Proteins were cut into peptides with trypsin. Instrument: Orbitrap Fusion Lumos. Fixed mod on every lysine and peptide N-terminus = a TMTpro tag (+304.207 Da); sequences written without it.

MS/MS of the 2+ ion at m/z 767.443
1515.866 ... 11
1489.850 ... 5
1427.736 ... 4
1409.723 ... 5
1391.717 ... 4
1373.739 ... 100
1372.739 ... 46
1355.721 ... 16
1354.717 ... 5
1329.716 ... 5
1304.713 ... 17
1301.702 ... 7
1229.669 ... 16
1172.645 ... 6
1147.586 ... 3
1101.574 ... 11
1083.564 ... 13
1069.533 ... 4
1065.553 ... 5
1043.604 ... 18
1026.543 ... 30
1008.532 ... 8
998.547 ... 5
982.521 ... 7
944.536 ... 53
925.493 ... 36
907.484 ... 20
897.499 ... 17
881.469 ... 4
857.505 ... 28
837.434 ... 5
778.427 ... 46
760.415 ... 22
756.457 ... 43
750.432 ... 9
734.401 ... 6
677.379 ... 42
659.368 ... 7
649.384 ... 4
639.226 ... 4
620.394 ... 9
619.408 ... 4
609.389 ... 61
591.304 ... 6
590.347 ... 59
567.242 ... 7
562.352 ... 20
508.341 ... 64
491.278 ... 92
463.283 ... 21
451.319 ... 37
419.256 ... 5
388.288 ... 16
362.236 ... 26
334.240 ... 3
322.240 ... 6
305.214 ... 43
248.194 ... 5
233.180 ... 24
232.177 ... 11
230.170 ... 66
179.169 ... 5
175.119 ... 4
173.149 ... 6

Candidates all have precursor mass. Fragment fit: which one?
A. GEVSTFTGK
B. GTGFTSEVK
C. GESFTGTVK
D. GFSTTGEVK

The peptide is GEVSTFTGK (A).

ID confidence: 0.99
Explained peaks:
  451.319 y1
  508.341 y2
  609.389 y3
  756.457 y4
  857.505 y5
  944.536 y6
  1043.604 y7
  1172.645 y8
  362.236 b1
  491.278 b2
  590.347 b3
  677.379 b4
  778.427 b5
  925.493 b6
  1026.543 b7
  1083.564 b8
  659.368 b4-H2O
  760.415 b5-H2O
  907.484 b6-H2O
  1008.532 b7-H2O
  1065.553 b8-H2O
  334.240 a1
  463.283 a2
  562.352 a3
  649.384 a4
  750.432 a5
  897.499 a6
  998.547 a7
  305.214 cleaved tag